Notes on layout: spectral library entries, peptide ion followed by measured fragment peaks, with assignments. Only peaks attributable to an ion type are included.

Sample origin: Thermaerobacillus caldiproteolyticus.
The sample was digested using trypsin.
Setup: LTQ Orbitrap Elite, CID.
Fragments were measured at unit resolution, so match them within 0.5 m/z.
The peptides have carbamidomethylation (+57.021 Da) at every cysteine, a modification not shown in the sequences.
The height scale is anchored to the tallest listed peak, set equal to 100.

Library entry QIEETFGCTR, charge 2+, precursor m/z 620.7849
259.2=4 = y2-NH3 / 475.2=7 = y4-H2O / 483.2=4 = b4-NH3 / 493.2=23 = y4 / 494.2=4 = y4 iso1
584.3=9 = b5-NH3 / 612.0=100 = prec-H2O(2+) / 640.3=15 = y5 / 641.3=4 = y5 iso1 / 741.3=13 = y6
742.3=5 = y6 iso1 / 870.4=6 = y7 / 999.5=8 = y8 / 1000.5=4 = y8 iso1
Assignment confidence: almost certain

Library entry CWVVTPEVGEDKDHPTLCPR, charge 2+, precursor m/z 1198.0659
545.1=9 = b4 or y4 / 743.4=51 = y6 or b6 / 762.6=8 = y13(2+) / 875.3=9 = y15(2+) or b15(2+) / 880.5=100 = y7
881.4=46 = y7 iso1 / 926.1=17 = y16(2+) or b16(2+) / 975.8=22 = y17(2+) / 995.4=10 = y8 / 1024.9=9 = y18(2+)
1123.5=28 = y9 / 1124.5=22 = y9 iso1 / 1238.5=10 = y10 / 1424.6=25 = y12 / 1425.8=20 = y12 iso1
1498.6=13 = b13-NH3 / 1515.6=36 = b13 / 1516.6=21 = b13 iso1 / 1523.7=15 = y13 / 1524.7=10 = y13 iso1
1652.9=14 = y14 or b14 / 1732.8=9 = b15-NH3 or y15-NH3 / 1749.7=55 = y15 or b15
Assignment confidence: almost certain

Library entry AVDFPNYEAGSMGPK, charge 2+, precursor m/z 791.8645
286.2=16 = b3 / 405.2=17 = a4 / 433.2=10 = b4 / 519.3=9 = y5 / 575.9=63 = y11(2+)
647.3=14 = y7 / 649.5=33 = y12(2+) / 707.1=9 = y13(2+) / 939.4=9 = y9 / 1150.6=100 = y11
1412.6=9 = y13
Assignment confidence: almost certain

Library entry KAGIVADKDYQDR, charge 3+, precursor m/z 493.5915
175.0=6 = y1 / 418.2=5 = y3 / 470.3=9 = y7(2+) / 555.3=11 = y9(2+) / 581.3=13 = y4
640.6=41 = y11(2+) / 652.8=6 = b12(2+) / 655.4=9 = b7 / 676.0=100 = y12(2+) / 696.3=17 = y5
697.3=8 = y5 iso1
Assignment confidence: almost certain